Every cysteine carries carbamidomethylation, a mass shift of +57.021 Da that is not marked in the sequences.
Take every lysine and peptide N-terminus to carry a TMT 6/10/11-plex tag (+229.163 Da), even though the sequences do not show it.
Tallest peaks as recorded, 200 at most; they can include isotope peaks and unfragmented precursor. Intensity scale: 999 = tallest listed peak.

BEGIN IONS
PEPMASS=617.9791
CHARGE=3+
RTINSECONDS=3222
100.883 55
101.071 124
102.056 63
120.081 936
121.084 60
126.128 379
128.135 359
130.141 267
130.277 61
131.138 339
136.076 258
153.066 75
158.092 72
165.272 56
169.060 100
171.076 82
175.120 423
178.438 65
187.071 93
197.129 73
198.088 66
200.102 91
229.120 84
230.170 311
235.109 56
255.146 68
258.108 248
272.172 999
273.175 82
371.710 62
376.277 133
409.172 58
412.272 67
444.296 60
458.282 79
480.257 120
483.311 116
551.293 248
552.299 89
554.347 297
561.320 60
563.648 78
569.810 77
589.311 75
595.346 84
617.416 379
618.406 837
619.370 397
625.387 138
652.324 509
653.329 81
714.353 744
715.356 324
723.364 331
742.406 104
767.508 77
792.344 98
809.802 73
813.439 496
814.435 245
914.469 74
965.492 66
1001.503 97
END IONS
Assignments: 175.120 -> y1 +R, 480.257 -> y4 +FSA, 551.293 -> y5 +A, 714.353 -> y6 +Y, 914.469 -> y8 +TV, 1001.503 -> y9 +S, 652.324 -> b4, 723.364 -> b5 +A, 158.092 -> y1-NH3, 412.272 -> b2-H3PO4, 483.311 -> b3-H3PO4, 554.347 -> b4-H3PO4, 625.387 -> b5-H3PO4, 200.102 -> int(AQ), 235.109 -> int(YA), 101.071 -> imm. Q, 120.081 -> imm. F, 136.076 -> imm. Y, 230.170 -> whole tag, 126.128 -> reporter ion, 128.135 -> reporter ion, 130.141 -> reporter ion, 131.138 -> reporter ion, 121.084 -> imm. F M+1, 552.299 -> y5 M+1, 653.329 -> b4 M+1, 715.356 -> y6 M+1
Suggested sequence: LS(ph)AAAQSTVYAFSAR - high, 99%
Precursor error: +1.3 ppm
Species: Mus musculus
Neutral mass: 1850.915 Da
Stretches of unproven order: L1-A4, T8-V9, F12-A14

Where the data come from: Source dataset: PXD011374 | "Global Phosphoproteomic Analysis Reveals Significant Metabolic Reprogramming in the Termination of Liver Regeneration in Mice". The sample originates from Mus musculus. Digestion was done with trypsin. Peptides were fragmented with HCD and the spectra were recorded on Q Exactive Plus.